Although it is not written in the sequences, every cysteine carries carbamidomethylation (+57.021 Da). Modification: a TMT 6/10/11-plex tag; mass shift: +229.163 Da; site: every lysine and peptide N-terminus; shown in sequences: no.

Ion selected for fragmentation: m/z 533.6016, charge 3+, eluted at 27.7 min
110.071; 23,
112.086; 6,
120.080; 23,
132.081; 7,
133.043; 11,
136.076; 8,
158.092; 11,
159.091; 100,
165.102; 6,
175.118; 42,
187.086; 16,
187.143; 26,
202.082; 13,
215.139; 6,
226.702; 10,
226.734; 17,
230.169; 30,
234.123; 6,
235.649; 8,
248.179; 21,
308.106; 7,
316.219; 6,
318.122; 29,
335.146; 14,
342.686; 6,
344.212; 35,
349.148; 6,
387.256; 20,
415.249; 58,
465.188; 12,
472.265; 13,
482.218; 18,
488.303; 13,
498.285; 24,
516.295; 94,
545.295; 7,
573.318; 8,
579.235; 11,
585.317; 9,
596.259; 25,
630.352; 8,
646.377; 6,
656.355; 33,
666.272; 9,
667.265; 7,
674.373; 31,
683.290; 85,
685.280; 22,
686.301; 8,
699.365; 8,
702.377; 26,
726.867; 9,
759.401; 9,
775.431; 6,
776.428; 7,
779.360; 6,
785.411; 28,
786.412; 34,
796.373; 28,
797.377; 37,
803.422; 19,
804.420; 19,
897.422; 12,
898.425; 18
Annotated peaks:
- y1, 175.118
- y2, 335.146
- y3, 482.218
- y4, 596.259
- y5, 683.290
- y6, 796.373
- y7, 897.422
- b1, 344.212
- b2, 415.249
- b3, 516.295
- b4, 702.377
- b5, 803.422
- y1-NH3, 158.092
- y2-NH3, 318.122
- y3-NH3, 465.188
- y4-NH3, 579.235
- b3-H2O, 498.285
- b5-H2O, 785.411
- a1, 316.219
- a2, 387.256
- a3, 488.303
- a4, 674.373
- a5, 775.431
- int(TL-CO), 187.143
- int(SN), 202.082
- int(TL), 215.139
- int(FC), 308.106
- int(SNF), 349.148
- Imm-R-NH3, 112.086
- Imm-F, 120.080
- Imm-C(cam), 133.043
- Imm-W, 159.091
- intact tag, 230.169
- b5 isotope, 804.420
Matches: {"NATWTLSNFCR": "99%"}
Monoisotopic mass: 1597.7874 Da
Mass error: -2.8 ppm
Matched intensity: 70%
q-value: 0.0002
Stretches of unproven order: none

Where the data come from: Origin (species): Arabidopsis thaliana. Proteins were digested with trypsin. Instrument and fragmentation method: Q Exactive, HCD.